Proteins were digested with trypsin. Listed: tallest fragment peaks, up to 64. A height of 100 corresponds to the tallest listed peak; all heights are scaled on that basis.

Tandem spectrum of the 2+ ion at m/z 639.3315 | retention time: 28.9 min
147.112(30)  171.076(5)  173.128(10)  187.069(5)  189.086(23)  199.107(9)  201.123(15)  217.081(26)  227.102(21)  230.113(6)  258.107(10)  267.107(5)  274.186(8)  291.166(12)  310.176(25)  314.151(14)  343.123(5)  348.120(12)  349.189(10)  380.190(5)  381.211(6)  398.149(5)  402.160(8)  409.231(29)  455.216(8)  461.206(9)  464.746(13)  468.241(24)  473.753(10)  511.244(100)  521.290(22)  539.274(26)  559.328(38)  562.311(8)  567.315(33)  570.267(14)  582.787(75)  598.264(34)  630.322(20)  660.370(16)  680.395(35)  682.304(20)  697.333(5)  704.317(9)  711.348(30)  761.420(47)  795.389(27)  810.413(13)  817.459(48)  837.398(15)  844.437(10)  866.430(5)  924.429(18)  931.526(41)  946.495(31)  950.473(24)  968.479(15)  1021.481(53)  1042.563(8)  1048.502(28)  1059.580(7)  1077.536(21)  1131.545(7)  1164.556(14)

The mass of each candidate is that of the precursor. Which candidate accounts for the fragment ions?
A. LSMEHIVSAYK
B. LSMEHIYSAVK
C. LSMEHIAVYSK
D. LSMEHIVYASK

Selected: A, LSMEHIVSAYK. In terms of matched b and y ions, the counts are 20 for A, 16 for B, 16 for C and 18 for D.

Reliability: 0.99
Peak annotations: y1 = 147.112; a2 = 173.128; b2 = 201.123; int(EH) = 267.107; y2 = 310.176; b3-H2O = 314.151; int(SME) = 348.120; int(EHI) = 380.190; y3 = 381.211; int(MEH) = 398.149; y7++ = 409.231; b4 = 461.206; y8-H2O++ = 464.746; y4 = 468.241; y8++ = 473.753; y9++ = 539.274; y5 = 567.315; a5 = 570.267; y10++ = 582.787; b5 = 598.264; parent-H2O++ = 630.322; y6 = 680.395; b6 = 711.348; b7 = 810.413; y7 = 817.459; y8 = 946.495; b9-H2O = 950.473; b9 = 968.479; y9 = 1077.536; b10 = 1131.545